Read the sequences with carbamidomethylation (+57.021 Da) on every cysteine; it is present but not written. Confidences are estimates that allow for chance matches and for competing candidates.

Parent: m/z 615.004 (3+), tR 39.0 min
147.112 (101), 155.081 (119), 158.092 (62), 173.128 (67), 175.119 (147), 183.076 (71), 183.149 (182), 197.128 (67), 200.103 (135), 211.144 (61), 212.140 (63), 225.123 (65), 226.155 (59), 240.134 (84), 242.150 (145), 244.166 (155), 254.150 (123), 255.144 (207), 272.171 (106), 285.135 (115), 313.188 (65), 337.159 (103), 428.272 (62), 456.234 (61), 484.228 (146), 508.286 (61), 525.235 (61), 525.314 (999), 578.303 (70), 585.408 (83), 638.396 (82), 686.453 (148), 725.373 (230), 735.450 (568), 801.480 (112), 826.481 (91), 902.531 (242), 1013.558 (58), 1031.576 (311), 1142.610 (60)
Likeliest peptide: LQAQHFPGTQPLPGVPR, firm, 99%
Modified residues: none
Monoisotopic mass: 1841.9901 Da
Matched intensity: 67%
Bonds covered: 9 of 16
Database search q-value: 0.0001
Source protein: Pseudouridine-5'-phosphatase (MMYC01_208061, A0A175VUF9)
Protein's organism: Madurella mycetomatis
Order not fixed by the main ion series: L1-Q2, Q4-H5, P7-Q10, P13-V15
Peak assignments: internal PG = 155.08, y1-NH3 = 158.09, y1 = 175.12, internal PL-CO = 183.15, internal VP = 197.13, internal QA = 200.10, internal PL = 211.14, b2-NH3 = 225.12, b2 = 242.15, internal PGV = 254.15, y2-NH3 = 255.14, y2 = 272.17, internal HF = 285.14, b3 = 313.19, internal AQH = 337.16, internal AQHF = 484.23, y5-NH3 = 508.29, y5 = 525.31, b5 = 578.30, y6 = 638.40, b6 = 725.37, y7 = 735.45

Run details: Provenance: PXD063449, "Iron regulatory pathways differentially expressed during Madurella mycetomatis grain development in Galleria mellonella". The sample derives from Madurella mycetomatis. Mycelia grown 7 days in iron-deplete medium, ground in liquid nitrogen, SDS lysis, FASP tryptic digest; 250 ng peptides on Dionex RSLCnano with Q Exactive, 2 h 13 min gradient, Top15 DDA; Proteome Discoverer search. Sample conditions: strain: MM55; material: mycelia; treatment: iron limitation; time: 7 days; medium: iron-deplete yeast nitrogen base with glucose and glutamine, pH 6.5; extract: SDS lysate, FASP tryptic digest. Cleaved with trypsin. For these measurements the instrument was Q Exactive and fragmentation was done by HCD.